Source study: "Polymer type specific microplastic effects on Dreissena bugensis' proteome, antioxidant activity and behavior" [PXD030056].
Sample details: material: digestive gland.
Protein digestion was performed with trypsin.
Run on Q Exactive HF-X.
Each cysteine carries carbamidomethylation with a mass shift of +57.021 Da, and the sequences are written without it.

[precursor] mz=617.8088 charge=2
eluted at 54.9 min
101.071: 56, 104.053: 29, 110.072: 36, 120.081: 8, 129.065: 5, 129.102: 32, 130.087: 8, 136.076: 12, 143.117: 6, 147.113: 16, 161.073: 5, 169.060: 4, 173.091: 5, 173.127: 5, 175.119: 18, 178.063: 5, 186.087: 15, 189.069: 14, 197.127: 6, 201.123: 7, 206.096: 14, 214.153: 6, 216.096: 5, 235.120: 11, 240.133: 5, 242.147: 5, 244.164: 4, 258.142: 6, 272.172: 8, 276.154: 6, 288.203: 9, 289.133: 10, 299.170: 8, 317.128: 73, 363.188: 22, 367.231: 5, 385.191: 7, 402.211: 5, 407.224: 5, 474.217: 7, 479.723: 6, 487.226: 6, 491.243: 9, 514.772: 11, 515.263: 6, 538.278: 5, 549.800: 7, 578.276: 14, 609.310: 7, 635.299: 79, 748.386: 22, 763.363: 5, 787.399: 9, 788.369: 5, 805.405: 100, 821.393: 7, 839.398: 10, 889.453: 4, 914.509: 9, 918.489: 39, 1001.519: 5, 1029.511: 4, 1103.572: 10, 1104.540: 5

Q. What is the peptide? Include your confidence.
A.
  MGQLGIGSQSEK [very strong]

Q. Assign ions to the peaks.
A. 101.07 (immonium Q); 104.05 (immonium M); 129.10 (y1-H2O); 130.09 (y1-NH3); 147.11 (y1); 161.07 (a2); 186.09 (internal GQ); 189.07 (b2); 216.10 (internal SQ); 258.14 (y2-H2O); 276.15 (y2); 289.13 (a3); 299.17 (internal GQL); 317.13 (b3); 363.19 (y3); 474.22 (y4-NH3); 491.24 (y4); 514.77 (y10-H2O^2); 515.26 (y10-NH3^2); 578.28 (y5); 635.30 (y6); 748.39 (y7); 787.40 (y8-H2O); 788.37 (y8-NH3); 805.41 (y8); 918.49 (y9); 1029.51 (y10-NH3); 1103.57 (y11)